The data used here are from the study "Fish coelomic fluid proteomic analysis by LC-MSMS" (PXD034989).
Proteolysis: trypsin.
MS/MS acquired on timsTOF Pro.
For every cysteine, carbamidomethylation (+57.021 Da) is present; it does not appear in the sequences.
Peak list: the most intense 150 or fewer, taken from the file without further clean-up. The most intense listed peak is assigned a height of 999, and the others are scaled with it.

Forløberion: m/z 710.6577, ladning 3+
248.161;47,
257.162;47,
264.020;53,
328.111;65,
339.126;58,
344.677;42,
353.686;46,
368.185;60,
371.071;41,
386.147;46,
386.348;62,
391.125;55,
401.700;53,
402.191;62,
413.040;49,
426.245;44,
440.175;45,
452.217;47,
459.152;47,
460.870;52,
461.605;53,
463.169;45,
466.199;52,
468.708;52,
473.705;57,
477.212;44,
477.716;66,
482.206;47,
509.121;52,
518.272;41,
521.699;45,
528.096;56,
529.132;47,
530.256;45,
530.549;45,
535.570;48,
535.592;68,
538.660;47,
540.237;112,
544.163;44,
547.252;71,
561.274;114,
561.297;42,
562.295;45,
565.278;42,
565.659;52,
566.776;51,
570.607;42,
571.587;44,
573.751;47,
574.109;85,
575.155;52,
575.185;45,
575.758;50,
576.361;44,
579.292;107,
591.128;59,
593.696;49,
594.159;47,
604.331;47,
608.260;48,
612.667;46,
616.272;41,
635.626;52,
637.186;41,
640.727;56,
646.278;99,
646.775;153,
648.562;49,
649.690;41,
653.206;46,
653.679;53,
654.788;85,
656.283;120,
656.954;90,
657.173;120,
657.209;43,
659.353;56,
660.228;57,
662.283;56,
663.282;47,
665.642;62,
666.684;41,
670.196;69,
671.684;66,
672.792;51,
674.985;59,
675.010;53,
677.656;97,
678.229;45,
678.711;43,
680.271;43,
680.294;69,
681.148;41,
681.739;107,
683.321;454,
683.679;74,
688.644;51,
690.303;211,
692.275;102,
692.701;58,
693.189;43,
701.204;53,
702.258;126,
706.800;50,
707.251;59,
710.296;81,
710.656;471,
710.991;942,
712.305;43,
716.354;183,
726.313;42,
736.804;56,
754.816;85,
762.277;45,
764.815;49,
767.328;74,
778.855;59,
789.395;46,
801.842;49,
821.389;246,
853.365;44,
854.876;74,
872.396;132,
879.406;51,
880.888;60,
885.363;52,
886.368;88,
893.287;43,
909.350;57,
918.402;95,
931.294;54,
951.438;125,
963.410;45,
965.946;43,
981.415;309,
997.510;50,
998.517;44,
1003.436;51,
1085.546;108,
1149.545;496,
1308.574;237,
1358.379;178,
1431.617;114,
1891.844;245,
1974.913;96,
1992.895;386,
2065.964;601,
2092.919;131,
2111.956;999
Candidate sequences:
#1 HTALSSHSCPTEAM[Oxidation]NELTK	almost certain
Chemical formula: C86H140N26O33S2; Calculated monoisotopic mass: 2128.9518 Da; Explained intensity: 36%; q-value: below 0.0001
Peak annotations: 248.161 (y2+), 604.331 (y5+), 951.438 (y8+), 1149.545 (y10+), 767.328 (y13++), 1891.844 (y17+), 1992.895 (y18+), 821.389 (b8+), 981.415 (b9+), 1308.574 (b12+), 654.788 (b12++), 690.303 (b13++), 885.363 (b16++), 1085.546 (y10-CH4SO+), 646.278 (y11-H2O++), 646.775 (y11-NH3++), 801.842 (y14-H2O++), 1974.913 (y18-H2O+), 579.292 (b6-H2O+), 716.354 (b7-H2O+), 402.191 (b8-H2O++), 963.410 (b9-H2O+), 482.206 (b9-H2O++), 754.816 (b14-H2O++), 710.656 (p+++), 391.125 (internal-M[Oxidation]NE), 710.991 (p+++ iso1)